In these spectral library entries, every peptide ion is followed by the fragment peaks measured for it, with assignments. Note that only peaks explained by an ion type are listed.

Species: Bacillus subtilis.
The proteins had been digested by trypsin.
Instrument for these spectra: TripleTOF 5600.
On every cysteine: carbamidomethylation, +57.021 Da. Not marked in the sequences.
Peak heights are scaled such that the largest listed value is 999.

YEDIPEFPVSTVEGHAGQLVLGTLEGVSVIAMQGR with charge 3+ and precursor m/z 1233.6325
265.118;252 [a2]
293.113;345 [b2]
360.199;49 [y3]
374.171;194 [internal-PEF]
408.141;999 [b3]
491.240;60 [y4]
562.278;150 [y5]
570.294;35 [internal-PEFPV]
675.362;131 [y6]
774.430;68 [y7]
861.462;258 [y8]
960.531;64 [y9]
1017.553;310 [y10]
1146.596;195 [y11]
1259.680;117 [y12]
1360.729;73 [y13]
1417.750;266 [y14]
1530.834;231 [y15]
1629.904;92 [y16]
1742.982;64 [y17]
1928.073;123 [y19]
1999.114;92 [y20]
2193.199;46 [y22]
Confidence: 0.99